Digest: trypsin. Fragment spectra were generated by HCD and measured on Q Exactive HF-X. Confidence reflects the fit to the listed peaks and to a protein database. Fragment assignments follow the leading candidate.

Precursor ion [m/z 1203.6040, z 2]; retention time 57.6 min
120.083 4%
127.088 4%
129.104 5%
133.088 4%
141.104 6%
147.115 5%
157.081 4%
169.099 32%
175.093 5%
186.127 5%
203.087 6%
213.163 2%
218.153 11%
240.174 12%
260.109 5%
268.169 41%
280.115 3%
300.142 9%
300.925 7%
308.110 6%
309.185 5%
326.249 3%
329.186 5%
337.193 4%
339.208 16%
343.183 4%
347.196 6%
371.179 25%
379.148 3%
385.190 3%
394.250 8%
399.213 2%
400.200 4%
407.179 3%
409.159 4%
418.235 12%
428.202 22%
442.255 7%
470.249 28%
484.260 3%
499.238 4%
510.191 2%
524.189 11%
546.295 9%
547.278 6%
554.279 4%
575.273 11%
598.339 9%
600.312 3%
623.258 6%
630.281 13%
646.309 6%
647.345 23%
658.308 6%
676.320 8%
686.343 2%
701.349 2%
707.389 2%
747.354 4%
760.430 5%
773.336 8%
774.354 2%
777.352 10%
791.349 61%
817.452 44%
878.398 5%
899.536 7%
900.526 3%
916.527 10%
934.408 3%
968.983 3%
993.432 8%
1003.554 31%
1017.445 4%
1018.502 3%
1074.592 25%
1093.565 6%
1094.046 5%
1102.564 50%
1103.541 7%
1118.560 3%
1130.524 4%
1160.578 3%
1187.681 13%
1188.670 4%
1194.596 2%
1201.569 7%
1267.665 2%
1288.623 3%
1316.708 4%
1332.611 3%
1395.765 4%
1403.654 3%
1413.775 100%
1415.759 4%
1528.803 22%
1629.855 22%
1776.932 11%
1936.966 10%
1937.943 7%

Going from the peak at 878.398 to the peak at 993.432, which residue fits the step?
The difference is 115.034, which corresponds to aspartate (D), residue mass 115.027.

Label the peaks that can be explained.
y1 +K 147.115 | y2 +A 218.153 | y3 +E 347.196 | y4 +A 418.235 | y5 +Q 546.295 | y6 +T 647.345 | y7 +L 760.430 | y8 +G 817.452 | y9 +V 916.527 | y10 +S 1003.554 | y11 +A 1074.592 | y12 +L 1187.681 | y14 +PE 1413.775 | y14(2+) 707.389 | y15 +D 1528.803 | y16 +T 1629.855 | y17 +F 1776.932 | y18 +C(cam) 1936.966 | y18(2+) 968.983 | y21(2+) +PAV 1102.564 | b2 +AM 203.087 | b3 +P 300.142 | b4 +A 371.179 | b5 +V 470.249 | b6 +C(cam) 630.281 | b7 +F 777.352 | b8 +T 878.398 | b9 +D 993.432 | b12 +PEL 1332.611 | b13 +A 1403.654 | y1-H2O 129.104 | y3-H2O 329.186 | y14-H2O 1395.765 | y21-H2O(2+) 1093.565 | y21-NH3(2+) 1094.046 | a2 175.093 | a4 343.183 | a5 442.255 | p-H2O(2+) 1194.596 | internal PA-CO 141.104 | internal PA 169.099 | internal VC(cam) 260.109 | internal PAV 268.169 | internal C(cam)F-CO 280.115 | internal C(cam)F 308.110 | internal MPAV 399.213 | internal VC(cam)F 407.179 | internal C(cam)FT 409.159 | internal PAVC(cam) 428.202 | internal C(cam)FTD 524.189 | internal PAVC(cam)F 575.273 | internal PAVC(cam)FT 676.320 | immonium F 120.083

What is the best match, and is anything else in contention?
* AMPAVC(cam)FTDPELASVGLTQAEAK	secure, 99%

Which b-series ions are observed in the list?
b2, b3, b4, b5, b6, b7, b8, b9, b12 and b13.

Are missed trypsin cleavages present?
None present.

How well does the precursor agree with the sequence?
Taking 1203.5876 as the calculated m/z, the error equals +13.6 ppm.

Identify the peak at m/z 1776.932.
That's y17 at m/z 1776.932, in other words the last 17 residues (FTDPELASVGLTQAEAK), charge 1+.